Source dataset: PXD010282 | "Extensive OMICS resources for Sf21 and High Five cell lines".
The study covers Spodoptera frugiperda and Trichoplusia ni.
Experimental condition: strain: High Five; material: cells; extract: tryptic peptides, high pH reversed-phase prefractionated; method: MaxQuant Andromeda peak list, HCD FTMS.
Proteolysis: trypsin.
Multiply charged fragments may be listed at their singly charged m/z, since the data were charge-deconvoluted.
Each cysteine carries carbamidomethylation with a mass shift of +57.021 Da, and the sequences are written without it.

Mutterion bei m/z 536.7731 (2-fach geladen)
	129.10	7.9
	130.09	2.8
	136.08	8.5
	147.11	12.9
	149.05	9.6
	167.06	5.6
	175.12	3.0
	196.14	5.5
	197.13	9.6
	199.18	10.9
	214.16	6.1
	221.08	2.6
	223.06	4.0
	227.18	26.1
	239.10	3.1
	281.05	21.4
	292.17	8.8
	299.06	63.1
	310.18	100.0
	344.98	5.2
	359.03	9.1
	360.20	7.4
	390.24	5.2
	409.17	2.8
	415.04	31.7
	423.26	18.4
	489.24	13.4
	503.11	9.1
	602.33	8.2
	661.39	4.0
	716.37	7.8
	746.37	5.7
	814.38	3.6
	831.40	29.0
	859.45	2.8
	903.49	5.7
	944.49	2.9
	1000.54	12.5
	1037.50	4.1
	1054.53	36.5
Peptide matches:
1. QLDNLENAR, probability 99%
Chemical formula: C43H73N15O17 | Theoretical neutral mass: 1071.5309 Da | Mass error: +0.7 ppm | Intensity explained: 15% | Bonds covered: 6 of 8 | Protein: U3 small nucleolar RNA-associated protein 6 homolog (LOC113497239, A0A7E5VWM0) | Species: Trichoplusia ni
Marked peaks:
- y1, 175.12
- a2, 214.16
- y3, 360.20
- y4, 489.24
- y5, 602.33
- y6, 716.37
- y7-NH3, 814.38
- y7, 831.40